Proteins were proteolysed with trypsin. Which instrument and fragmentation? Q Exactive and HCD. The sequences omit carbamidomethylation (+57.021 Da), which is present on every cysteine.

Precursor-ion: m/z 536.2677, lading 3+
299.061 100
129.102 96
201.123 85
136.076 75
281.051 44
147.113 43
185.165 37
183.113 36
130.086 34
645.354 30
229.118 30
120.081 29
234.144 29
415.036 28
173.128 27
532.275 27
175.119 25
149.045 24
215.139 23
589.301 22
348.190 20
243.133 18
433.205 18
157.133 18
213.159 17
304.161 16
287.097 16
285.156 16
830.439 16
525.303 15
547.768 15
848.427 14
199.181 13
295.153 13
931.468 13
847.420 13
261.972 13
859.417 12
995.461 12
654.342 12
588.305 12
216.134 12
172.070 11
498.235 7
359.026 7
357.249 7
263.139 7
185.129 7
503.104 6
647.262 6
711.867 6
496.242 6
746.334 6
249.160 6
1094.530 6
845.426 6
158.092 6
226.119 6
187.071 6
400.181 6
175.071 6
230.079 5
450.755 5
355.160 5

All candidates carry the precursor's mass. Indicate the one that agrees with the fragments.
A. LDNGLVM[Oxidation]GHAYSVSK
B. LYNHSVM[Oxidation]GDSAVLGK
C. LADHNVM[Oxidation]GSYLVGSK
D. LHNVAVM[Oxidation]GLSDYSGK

(A)
Matched b and y ions: 10 for A, 1 for B, 3 for C and 1 for D.

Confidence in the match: very high, 99%
Identified fragments: 129.102 [y1-H2O], 201.123 [a2], 136.076 [immonium Y], 147.113 [y1], 130.086 [y1-NH3], 229.118 [b2], 234.144 [y2], 287.097 [int DNG], 285.156 [int NGL], 547.768 [y10 2+], 848.427 [y8], 931.468 [y9-CH4SO], 995.461 [y9], 654.342 [y6], 216.134 [y2-H2O], 498.235 [y9 2+], 496.242 [b5-NH3], 1094.530 [y10], 400.181 [b4]